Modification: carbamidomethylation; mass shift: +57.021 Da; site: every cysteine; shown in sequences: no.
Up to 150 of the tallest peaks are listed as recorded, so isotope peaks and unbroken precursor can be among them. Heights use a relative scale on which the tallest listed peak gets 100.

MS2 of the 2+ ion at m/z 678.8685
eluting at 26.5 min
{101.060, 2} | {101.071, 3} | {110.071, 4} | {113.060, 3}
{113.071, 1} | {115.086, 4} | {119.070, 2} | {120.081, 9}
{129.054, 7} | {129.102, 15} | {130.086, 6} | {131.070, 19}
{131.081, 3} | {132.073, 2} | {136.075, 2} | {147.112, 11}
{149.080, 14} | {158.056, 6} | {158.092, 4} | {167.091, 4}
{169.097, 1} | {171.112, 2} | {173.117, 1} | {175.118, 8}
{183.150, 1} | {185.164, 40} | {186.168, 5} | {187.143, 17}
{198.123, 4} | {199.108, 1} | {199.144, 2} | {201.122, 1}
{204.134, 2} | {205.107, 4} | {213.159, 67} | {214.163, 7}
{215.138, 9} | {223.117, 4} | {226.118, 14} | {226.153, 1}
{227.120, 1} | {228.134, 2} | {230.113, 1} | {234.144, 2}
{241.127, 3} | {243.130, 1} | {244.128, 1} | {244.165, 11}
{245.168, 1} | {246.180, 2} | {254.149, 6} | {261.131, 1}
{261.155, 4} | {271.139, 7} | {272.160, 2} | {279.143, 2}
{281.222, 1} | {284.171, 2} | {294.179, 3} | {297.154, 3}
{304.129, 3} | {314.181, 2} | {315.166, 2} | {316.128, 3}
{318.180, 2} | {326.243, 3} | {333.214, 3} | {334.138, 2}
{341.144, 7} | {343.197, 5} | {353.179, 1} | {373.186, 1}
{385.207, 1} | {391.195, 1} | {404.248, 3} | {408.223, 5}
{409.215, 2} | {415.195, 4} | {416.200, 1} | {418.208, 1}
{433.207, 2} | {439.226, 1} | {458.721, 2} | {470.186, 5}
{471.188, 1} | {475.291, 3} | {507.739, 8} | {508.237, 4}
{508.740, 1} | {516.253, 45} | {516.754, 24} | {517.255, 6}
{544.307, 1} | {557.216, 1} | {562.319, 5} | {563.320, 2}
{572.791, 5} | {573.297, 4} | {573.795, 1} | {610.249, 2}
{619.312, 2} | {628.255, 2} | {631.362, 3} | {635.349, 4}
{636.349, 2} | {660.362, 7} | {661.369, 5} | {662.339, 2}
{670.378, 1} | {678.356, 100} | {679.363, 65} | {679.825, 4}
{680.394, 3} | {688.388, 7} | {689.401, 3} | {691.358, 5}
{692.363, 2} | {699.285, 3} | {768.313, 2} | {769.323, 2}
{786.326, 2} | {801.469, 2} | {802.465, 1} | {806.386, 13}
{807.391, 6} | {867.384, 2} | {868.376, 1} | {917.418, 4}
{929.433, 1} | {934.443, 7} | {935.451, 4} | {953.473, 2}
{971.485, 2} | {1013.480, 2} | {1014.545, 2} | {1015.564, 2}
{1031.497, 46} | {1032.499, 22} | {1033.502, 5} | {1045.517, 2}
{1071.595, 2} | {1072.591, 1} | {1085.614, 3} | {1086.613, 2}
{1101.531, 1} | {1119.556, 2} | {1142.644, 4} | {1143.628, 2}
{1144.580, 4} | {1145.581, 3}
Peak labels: 213.159 is b2, 1031.497 is y10, 516.253 is y10++, 185.164 is a2, 516.754 is y10++ M+1, 1032.499 is y10 M+1, 129.102 is y1-H2O, 226.118 is int PQ, 806.386 is y8, 147.112 is y1, 507.739 is y10-NH3++, 341.144 is int PQD, 214.163 is b2 M+1, 934.443 is y9, 130.086 is y1-NH3, 517.255 is y10++ M+2, 807.391 is y8 M+1, 572.791 is y11++, 470.186 is int PQDE, 1033.502 is y10 M+2, 691.358 is y7, 186.168 is a2 M+1, 562.319 is y6, 1144.580 is y11, 935.451 is y9 M+1, 573.297 is y11++ M+1, 198.123 is int PQ-CO, 508.237 is y10-NH3++ M+1, 917.418 is y9-NH3, 333.214 is y3, 101.071 is imm. Q, 475.291 is y5, 404.248 is y4, 326.243 is b3, 1145.581 is y11 M+1, 628.255 is int PQDESA, 458.721 is y9-H2O++, 1013.480 is y10-H2O, 246.180 is y2, 563.320 is y6 M+1, 692.363 is y7 M+1, 557.216 is int PQDES, 508.740 is y10-NH3++ M+2, 227.120 is int PQ M+1, 230.113 is int SAA, 471.188 is int PQDE M+1, 573.795 is y11++ M+2, 544.307 is y6-H2O
Potential peptides:
1. VIIPQDESAASVK: 99%
PTMs: none
Chemical formula: C59H101N15O21
Calculated monoisotopic mass: 1355.7296 Da
Mass error: -5.3 ppm
Backbone bonds with an ion: 11 of 12
From protein: Aspartate--tRNA ligase, mitochondrial (DARS2, Q6PI48)
Location: 92-104
Protein's organism: Homo sapiens
Residues whose order the peaks leave open: V1-I2

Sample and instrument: organism=Homo sapiens. Recorded for this sample: run type: fraction series; strain: MHCC97H; material: cells; health: hepatocellular carcinoma; method: Q Exactive, data-dependent LC-MS/MS. Fragmented using HCD.